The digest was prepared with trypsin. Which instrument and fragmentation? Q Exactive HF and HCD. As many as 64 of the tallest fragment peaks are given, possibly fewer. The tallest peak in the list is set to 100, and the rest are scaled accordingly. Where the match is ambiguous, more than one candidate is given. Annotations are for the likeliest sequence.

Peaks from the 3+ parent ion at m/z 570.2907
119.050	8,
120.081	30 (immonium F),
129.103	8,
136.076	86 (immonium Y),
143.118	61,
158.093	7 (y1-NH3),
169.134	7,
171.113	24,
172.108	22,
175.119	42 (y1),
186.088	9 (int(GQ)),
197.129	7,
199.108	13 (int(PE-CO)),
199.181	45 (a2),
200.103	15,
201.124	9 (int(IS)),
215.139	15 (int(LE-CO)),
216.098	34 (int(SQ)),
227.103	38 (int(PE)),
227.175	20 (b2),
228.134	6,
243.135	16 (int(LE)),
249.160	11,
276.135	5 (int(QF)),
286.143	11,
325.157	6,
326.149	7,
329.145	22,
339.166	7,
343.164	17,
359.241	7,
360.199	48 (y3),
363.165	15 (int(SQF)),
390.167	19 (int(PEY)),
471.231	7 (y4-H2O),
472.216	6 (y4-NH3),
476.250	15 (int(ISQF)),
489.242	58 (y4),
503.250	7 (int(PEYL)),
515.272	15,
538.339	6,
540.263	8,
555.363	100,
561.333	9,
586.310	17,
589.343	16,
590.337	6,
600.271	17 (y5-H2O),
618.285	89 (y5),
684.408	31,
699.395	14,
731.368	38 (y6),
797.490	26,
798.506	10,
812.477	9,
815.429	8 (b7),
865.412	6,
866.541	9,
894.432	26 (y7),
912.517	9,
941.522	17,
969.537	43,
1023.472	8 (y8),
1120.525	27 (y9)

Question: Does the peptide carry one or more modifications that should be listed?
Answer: No, none.

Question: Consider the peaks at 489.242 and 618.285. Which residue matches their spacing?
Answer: With a residue mass of 129.043, glutamate (E) matches the gap of 129.043.

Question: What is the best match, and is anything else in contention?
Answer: {"IISQFPEYLEEGQR": "99%"}

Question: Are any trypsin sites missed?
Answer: No missed sites.

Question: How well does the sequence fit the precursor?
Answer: With a calculated m/z of 570.2895, the error comes to +2.0 ppm.